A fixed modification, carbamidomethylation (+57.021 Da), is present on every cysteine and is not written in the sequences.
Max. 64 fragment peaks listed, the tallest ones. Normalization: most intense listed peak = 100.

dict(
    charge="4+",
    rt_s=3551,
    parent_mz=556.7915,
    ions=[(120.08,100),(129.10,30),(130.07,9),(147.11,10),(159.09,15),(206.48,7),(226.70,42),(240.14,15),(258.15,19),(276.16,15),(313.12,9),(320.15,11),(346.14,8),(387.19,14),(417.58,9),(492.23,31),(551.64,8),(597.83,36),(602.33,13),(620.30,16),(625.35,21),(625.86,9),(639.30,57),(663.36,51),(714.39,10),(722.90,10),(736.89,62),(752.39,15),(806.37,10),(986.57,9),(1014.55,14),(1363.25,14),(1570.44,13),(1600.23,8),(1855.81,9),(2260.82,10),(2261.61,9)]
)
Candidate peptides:
- GGSEKPKRPVSAMFIFSEEK 0.90
Modifications: none; Molecular formula: C99H158N26O30S; Calculated mass: 2223.1358 Da; Protein match: Nucleolar transcription factor 1 (UBTF, P17480); Residues: 402-421; Taxon: Homo sapiens; Observed mass: 2223.137 Da; Order not shown by the fragments: G1-A12, S17-E18
Ions assigned: Imm-F at 120.08, b14²⁺ at 736.89, y5 at 639.30, b13²⁺ at 663.36, b12²⁺ at 597.83, y4 at 492.23, y1-H2O at 129.10, y2-H2O at 258.15, y6 at 752.39, y2 at 276.16, y3-H2O at 387.19, y5²⁺ at 320.15, y1 at 147.11, b4-H2O at 313.12

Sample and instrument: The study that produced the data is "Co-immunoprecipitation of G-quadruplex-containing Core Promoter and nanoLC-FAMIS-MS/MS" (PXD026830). In terms of species, the sample is from Homo sapiens. Sample details: strain: HEK293T; material: nuclear extract; extract: pull-down with biotinylated G4-containing core promoter DNA; treatment: vehicle (DMSO). Digested with trypsin. The instrument in this experiment was Orbitrap Exploris 480; ions were fragmented by HCD.